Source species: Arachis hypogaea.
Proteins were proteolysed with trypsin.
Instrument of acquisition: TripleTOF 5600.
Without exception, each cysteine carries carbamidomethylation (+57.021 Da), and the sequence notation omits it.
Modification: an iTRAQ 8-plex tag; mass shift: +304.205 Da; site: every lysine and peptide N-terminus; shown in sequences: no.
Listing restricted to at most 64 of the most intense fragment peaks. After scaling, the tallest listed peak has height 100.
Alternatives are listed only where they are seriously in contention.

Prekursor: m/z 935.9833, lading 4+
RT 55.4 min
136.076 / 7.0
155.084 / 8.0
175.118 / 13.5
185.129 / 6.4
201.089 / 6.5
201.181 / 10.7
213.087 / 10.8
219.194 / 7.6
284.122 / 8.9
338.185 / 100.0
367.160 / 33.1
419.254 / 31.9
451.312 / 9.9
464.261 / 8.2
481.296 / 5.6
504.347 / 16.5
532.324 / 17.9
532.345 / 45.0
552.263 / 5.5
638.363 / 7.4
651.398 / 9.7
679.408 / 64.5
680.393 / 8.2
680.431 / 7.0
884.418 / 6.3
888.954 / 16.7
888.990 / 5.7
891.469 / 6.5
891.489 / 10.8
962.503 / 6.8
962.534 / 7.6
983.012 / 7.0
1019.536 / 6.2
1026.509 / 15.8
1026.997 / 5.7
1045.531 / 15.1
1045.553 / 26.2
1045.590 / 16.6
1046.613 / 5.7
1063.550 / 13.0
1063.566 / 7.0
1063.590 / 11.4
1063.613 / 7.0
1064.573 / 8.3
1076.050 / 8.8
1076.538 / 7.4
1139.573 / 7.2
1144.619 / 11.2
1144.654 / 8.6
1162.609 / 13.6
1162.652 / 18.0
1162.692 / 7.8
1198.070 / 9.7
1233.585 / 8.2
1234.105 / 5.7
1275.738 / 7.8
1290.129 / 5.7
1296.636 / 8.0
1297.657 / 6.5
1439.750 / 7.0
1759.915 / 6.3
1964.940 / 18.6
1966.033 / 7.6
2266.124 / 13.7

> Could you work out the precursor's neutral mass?
The m/z less the proton mass (1.00728), all multiplied by 4, is 3739.904 Da.

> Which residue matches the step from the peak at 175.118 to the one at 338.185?
The gap amounts to 163.067; the matching residue is tyrosine (Y) at residue mass 163.063.

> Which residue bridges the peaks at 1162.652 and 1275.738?
The distance between the peaks is 113.086, which fits the residue mass of leucine or isoleucine (L/I), 113.084.

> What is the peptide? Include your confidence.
{"NIFPDATVIAEDVSGMPGLGRPVSEGGIGFDYR": 0.99}

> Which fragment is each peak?
136.076 (Y immonium), 175.118 (y(1)), 185.129 (internal-IA), 201.089 (internal-AE), 213.087 (internal-PD), 284.122 (internal-PDA), 338.185 (y(2)), 419.254 (b(1)), 504.347 (a(2)), 532.345 (b(2)), 679.408 (b(3)), 884.418 (y(8)), 888.954 (y(17)^2), 891.489 (b(5)), 962.534 (b(6)), 1026.509 (y(20)^2), 1045.553 (b(7)-H2O), 1063.566 (b(7)), 1064.573 (b(7) M+1), 1076.050 (y(21)^2), 1144.619 (b(8)-H2O), 1162.652 (b(8)), 1198.070 (y(23)^2), 1233.585 (y(24)^2), 1275.738 (b(9)), 1290.129 (y(25)^2), 1296.636 (y(12)), 1759.915 (b(14)-NH3), 1964.940 (y(19)), 2266.124 (y(22))

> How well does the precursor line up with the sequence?
Error in ppm: +5.8 (calculated m/z 935.9778).

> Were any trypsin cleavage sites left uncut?
None.

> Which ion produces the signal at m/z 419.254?
The m/z 419.254 peak is b(1), meaning the first residue (N), charge 1+.